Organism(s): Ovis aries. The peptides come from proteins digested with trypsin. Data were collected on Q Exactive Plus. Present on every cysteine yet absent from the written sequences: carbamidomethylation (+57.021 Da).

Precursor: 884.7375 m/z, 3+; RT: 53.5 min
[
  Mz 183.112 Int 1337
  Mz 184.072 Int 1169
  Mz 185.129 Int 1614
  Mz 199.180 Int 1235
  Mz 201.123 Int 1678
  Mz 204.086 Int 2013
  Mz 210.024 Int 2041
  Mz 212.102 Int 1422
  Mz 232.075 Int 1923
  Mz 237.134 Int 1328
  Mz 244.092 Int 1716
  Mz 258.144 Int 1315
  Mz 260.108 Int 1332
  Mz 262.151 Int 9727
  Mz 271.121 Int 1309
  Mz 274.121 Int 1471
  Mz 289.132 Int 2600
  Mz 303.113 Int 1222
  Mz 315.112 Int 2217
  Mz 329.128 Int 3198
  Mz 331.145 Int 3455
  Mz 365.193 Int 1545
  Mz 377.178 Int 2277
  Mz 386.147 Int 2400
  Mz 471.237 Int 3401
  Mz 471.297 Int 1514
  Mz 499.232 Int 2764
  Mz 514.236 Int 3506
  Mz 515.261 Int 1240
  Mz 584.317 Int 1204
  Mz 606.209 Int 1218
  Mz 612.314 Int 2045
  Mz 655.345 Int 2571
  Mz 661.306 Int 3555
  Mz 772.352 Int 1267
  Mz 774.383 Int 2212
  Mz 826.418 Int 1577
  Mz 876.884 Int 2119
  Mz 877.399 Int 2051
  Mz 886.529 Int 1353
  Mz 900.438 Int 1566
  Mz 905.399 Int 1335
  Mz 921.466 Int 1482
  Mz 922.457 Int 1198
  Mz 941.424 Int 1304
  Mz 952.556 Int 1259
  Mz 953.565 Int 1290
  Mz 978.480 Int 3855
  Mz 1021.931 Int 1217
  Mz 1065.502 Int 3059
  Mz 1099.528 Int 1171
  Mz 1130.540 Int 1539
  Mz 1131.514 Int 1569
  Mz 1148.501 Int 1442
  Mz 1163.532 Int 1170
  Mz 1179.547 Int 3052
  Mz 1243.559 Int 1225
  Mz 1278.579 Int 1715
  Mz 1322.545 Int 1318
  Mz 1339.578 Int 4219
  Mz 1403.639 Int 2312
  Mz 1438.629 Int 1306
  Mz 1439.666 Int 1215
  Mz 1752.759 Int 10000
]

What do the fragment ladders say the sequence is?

The precursor at m/z 884.7375, charge 3+, has a neutral mass of 2651.191 Da.

y ladder, read from the C-terminal end, beginning with water plus a proton (19.018):
y2 262.151: +243.133 = a gap, perhaps D + K, or R + S
y3 377.178: +115.027 = D
y4 514.236: +137.058 = H
y5 661.306: +147.070 = F
y6 774.383: +113.077 = L/I
y7 921.466: +147.083 = F
y8 978.480: +57.014 = G
y9 1065.502: +87.022 = S
y10 1179.547: +114.045 = N
y11 1339.578: +160.031 = C(+57.02)
y12 1438.629: +99.051 = V
How far from the last y ion to MH+? 1213.57 = a gap (residues unknown)

b series, N-terminal residue first, counted from a proton (1.007):
b? 329.128: +328.121 = a gap (residues unknown)
b? 386.147: +57.019 = G
b? 499.232: +113.085 = L/I
b? 612.314: +113.082 = L/I
b? 772.352: +160.038 = C(+57.02)
b? 900.438: +128.086 = K

Given the precursor mass, the b ion at 900.438 and the y ion at 1438.629 break bonds that are 314.14 apart: a gap, perhaps Q + W

The steps fix <328.121>GLLCK<314.14>VCNSGFLFHD<243.133>, where a mass stands for residues that they leave open. L = Leu or Ile.

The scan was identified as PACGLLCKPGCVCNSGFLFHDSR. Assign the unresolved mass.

PAC(+57.02) weighs 328.121, for the gap of 328.121.
PGC(+57.02) weighs 314.105, for the gap of 314.14.
SR weighs 243.133, for the gap of 243.133.
Total: 2651.187 Da calculated, 2651.191 Da from the precursor.

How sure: 99%
Peak assignments: 262.151 y2 | 377.178 y3 | 514.236 y4 | 661.306 y5 | 774.383 y6 | 921.466 y7 | 978.480 y8 | 1065.502 y9 | 1179.547 y10 | 1339.578 y11 | 1438.629 y12 | 1752.759 y15 | 876.884 y15^2 | 329.128 b3 | 386.147 b4 | 499.232 b5 | 612.314 b6 | 772.352 b7 | 900.438 b8 | 1322.545 y11-NH3 | 471.237 a5 | 232.075 AC internal | 260.108 CV internal | 274.121 LC internal | 289.132 CK internal | 315.112 PGC internal | 331.145 CGL internal